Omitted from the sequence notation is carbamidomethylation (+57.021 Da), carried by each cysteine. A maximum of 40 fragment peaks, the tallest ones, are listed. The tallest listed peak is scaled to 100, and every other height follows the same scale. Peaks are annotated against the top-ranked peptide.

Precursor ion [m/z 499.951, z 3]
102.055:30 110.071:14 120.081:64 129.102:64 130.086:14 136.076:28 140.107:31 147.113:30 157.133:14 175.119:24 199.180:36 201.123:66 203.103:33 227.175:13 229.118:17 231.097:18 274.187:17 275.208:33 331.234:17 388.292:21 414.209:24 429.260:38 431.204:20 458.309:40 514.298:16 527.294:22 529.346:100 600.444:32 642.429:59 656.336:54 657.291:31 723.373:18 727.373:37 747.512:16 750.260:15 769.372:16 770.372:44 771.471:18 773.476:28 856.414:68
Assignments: imm E (102.06); y1 (175.12); y2 (274.19); b3 (414.21); y3 (458.31); b4 (527.29); y4 (529.35); y5 (642.43); b5 (656.34); b6 (727.37); y6 (771.47); b7 (856.41)
Suggested sequence: RQELEAELAK[+56.0262]VR - 0.90
Mods: propionylation on K10; Matched intensity: 38%; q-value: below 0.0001; Organism: Homo sapiens; Neutral mass: 1496.831 Da; Order taken from the database: R1-E3

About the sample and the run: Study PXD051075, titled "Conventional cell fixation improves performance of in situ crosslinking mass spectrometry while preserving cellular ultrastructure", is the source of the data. Species in the dataset: Escherichia coli and Homo sapiens. The sample: strain: A549; material: cells; treatment: no fixation; dose: 1 mM labeling reagent; time: 30 min labeling; medium: Ham's F-12K with 10% FBS. Proteins were proteolysed with trypsin. Fragmentation: HCD; instrument: Orbitrap Eclipse.